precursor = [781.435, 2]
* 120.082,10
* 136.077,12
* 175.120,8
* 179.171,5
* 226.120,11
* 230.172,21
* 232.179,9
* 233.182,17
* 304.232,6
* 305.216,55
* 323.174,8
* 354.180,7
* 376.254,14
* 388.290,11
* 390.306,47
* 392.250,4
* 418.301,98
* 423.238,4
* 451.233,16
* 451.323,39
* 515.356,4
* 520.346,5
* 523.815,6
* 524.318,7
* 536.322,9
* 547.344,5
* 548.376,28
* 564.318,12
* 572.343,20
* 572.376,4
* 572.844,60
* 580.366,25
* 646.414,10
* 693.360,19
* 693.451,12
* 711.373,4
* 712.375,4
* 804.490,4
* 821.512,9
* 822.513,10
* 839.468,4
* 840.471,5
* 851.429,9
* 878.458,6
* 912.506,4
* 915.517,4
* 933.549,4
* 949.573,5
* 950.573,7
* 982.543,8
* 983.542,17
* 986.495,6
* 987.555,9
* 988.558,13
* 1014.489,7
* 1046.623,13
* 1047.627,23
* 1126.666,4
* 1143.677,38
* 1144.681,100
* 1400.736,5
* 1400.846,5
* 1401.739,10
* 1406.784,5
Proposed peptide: [TMTpro]-SWDTGYPK[TMTpro]
Est. probability: 90%
Alternative assignments: n/a
PTMs: a TMTpro tag on the N-terminus and a TMTpro tag on K8 | Molecular formula: C60[13C]14H110N12[15N]4O20 | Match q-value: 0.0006 | Source protein: Noelin-2 (Olfm2, Q8BM13) | Precursor neutral mass: 1560.855 Da | Order not fixed by the main ion series: W2-D3, T4-G5
Peaks accounted for:
  136.08 Imm-Y
  305.22 cleaved tag
  392.25 b1+
  451.32 y1+
  548.38 y2+
  693.36 b3+
  851.43 b5+
  986.50 a6+
  1014.49 b6+
Likely co-fragmented peptide: [TMTpro]-LPPQQIEK[TMTpro] (2+), giving b2+ 515.36, y2+ 580.37, y3+ 693.45, y4+ 821.51, y5+ 949.57, y6+ 1046.62, y7+ 1143.68

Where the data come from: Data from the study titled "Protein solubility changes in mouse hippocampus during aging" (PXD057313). Sample species: Mus musculus. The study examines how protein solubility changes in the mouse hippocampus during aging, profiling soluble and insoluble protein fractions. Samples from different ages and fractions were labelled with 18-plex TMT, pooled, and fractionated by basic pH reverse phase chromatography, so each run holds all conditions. Conditions of this sample: run type: fraction series; material: hippocampus; fraction: 1. Digestion: trypsin. Instrument used: Orbitrap Exploris 480. Fragmentation used: HCD.